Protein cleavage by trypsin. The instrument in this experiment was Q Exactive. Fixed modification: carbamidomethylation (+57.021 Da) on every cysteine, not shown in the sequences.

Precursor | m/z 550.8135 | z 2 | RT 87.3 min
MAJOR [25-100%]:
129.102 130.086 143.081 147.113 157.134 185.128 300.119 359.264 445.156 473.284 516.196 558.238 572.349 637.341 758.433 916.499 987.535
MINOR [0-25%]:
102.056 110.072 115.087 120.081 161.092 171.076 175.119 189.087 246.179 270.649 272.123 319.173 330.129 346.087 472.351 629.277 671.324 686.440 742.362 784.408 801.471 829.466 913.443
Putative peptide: IADDDVILVK
How sure: very high
PTMs: none
Chemical formula: C49H85N11O17
Monoisotopic mass: 1099.6125 Da
Error: -0.0 ppm
Backbone bonds with an ion: 8 of 9
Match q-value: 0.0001
Precursor neutral mass: 1099.612 Da
Order taken from the database: D5-V6
Ion assignments:
y1-H2O	129.102
y1-NH3	130.086
y1	147.113
a2	157.134
b2	185.128
y2	246.179
DDV internal	330.129
DDD internal	346.087
y3	359.264
DDDV internal	445.156
y4	472.351
b6	629.277
y6	686.440
b7	742.362
y7	801.471
y8	916.499
y9	987.535